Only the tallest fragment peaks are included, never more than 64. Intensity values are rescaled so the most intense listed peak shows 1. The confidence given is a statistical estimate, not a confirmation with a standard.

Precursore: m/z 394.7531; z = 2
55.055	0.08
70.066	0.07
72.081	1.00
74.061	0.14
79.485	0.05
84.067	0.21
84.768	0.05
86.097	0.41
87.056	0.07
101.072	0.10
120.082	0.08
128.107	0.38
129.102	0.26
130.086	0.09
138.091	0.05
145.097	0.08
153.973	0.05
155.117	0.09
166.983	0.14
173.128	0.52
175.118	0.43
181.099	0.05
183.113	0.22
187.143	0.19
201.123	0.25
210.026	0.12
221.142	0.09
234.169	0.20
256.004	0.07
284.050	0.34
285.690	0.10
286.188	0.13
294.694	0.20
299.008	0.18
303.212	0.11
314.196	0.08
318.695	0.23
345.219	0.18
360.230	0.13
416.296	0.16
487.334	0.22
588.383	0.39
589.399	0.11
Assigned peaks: 72.081 -> imm(V) | 74.061 -> imm(T) | 86.097 -> imm(L/I) | 173.128 -> a2 | 175.118 -> y1 | 183.113 -> b2-H2O | 201.123 -> b2 | 285.690 -> y5-H2O^2 | 286.188 -> y2-NH3 | 294.694 -> y5^2 | 303.212 -> y2 | 345.219 -> y6^2 | 416.296 -> y3 | 487.334 -> y4 | 588.383 -> y5
Top hit: VTTAIKR, high, 99%
Backbone bonds with an ion: 6 of 6
Source protein: Small ribosomal subunit protein bS18 (rpsR, Q04JL0)
Position in protein: 60-66

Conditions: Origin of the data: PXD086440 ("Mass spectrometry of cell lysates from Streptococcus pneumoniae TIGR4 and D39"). Species listed for the study: Streptococcus pneumoniae TIGR4 and Streptococcus pneumoniae D39. The sample: strain: D39; genotype: wild type; material: cell lysate; extract: size-exclusion fractions 4-5, >10 kDa, SDS-PAGE band. The enzyme used for digestion was trypsin. What were the spectra measured on? Q Exactive HF.